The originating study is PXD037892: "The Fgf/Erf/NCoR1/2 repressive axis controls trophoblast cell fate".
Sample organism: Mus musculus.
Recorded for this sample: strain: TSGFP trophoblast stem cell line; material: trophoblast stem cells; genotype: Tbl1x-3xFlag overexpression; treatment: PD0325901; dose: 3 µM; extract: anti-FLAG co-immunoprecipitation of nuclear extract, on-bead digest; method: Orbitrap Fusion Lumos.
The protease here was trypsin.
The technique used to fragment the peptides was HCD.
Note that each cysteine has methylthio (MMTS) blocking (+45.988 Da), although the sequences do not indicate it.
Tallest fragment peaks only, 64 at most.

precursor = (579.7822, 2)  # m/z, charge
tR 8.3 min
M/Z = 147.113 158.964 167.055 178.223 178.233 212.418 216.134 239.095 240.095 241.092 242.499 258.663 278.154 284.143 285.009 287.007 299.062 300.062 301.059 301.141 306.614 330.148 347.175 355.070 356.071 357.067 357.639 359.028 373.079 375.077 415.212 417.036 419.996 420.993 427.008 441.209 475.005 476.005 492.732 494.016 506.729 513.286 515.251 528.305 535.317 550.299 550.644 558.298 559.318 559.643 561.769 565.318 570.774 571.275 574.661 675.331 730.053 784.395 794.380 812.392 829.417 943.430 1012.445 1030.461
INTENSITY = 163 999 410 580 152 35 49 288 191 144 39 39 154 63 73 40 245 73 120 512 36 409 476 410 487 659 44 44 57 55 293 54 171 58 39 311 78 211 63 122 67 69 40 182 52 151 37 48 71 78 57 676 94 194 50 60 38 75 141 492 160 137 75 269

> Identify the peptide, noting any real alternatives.
* KM[Oxidation]AQ[Deamidated]ELYMK (85%)

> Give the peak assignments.
147.113 y1; 278.154 y2; 441.209 y3; 812.392 y6; 1030.461 y8; 347.175 b3; 1012.445 b8; 506.729 b8^2; 794.380 y6-18; 330.148 b3-17; 570.774 prec-18^2; 571.275 prec-17^2

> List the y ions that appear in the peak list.
y1, y2, y3, y6 and y8.

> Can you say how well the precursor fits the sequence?
The mass error is +3.3 ppm, as the calculated m/z is 579.7803.

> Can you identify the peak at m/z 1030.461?
The signal at m/z 1030.461 corresponds to y8, namely the last 8 residues (MAQELYMK), charge 1+.